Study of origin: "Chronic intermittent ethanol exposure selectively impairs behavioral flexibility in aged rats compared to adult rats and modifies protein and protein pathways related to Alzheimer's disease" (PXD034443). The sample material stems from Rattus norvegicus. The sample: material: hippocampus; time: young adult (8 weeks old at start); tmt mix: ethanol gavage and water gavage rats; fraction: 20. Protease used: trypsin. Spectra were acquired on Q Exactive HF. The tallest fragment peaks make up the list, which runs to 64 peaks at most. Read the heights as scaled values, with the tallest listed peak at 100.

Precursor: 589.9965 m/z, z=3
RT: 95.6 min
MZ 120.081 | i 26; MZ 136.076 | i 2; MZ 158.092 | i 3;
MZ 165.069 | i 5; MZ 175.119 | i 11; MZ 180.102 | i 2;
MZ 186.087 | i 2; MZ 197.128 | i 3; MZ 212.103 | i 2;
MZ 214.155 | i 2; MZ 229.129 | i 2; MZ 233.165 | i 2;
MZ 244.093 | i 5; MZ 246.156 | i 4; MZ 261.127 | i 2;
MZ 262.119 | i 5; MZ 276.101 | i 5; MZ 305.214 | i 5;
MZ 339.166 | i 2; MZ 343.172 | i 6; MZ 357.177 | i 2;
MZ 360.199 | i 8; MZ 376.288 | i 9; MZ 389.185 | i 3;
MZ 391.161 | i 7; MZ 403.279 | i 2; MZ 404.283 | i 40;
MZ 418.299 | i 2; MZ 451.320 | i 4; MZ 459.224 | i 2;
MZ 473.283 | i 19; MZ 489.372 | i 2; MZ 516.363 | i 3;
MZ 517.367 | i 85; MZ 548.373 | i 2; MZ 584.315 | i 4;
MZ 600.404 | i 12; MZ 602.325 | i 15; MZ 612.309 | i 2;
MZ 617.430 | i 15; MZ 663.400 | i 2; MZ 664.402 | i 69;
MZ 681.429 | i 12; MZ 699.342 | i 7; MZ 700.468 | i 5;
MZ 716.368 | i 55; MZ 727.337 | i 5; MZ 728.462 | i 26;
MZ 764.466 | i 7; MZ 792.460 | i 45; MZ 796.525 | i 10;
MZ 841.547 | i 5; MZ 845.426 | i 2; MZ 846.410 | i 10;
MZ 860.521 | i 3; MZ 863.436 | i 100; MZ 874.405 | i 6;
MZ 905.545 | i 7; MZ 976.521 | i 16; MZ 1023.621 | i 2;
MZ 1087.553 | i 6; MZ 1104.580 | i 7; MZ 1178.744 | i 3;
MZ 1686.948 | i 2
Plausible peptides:
- [+304.2071]-VLM[+15.9949]QLFNEINAR (0.99)
Calculated mass: 1766.9674 Da
Error: +0.2 ppm
Share of listed intensity explained: 87%
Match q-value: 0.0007
Source protein: Plasma membrane calcium-transporting ATPase 1 (Atp2b1, P11505)
Protein positions: 980-991
Specificity: one end was not made by the enzyme
Fragment matches: 175.119 -> y1; 246.156 -> y2; 360.199 -> y3; 473.283 -> y4; 602.325 -> y5; 716.368 -> y6; 863.436 -> y7; 976.521 -> y8; 1104.580 -> y9; 404.283 -> b1; 517.367 -> b2; 664.402 -> b3; 792.460 -> b4; 905.545 -> b5; 158.092 -> y1-NH3; 229.129 -> y2-NH3; 343.172 -> y3-NH3; 699.342 -> y6-NH3; 845.426 -> y7-H2O; 846.410 -> y7-NH3; 1087.553 -> y9-NH3; 600.404 -> b3-CH4SO; 728.462 -> b4-CH4SO; 841.547 -> b5-CH4SO; 376.288 -> a1; 489.372 -> a2; 764.466 -> a4; 584.315 -> prec-NH3³⁺; 186.087 -> int NA; 244.093 -> int NE; 261.127 -> int LM[+15.9949]; 262.119 -> int FN; 276.101 -> int M[+15.9949]Q; 339.166 -> int NEI-H2O; 357.177 -> int NEI; 389.185 -> int LM[+15.9949]Q; 391.161 -> int FNE; 120.081 -> imm. F; 305.214 -> whole tag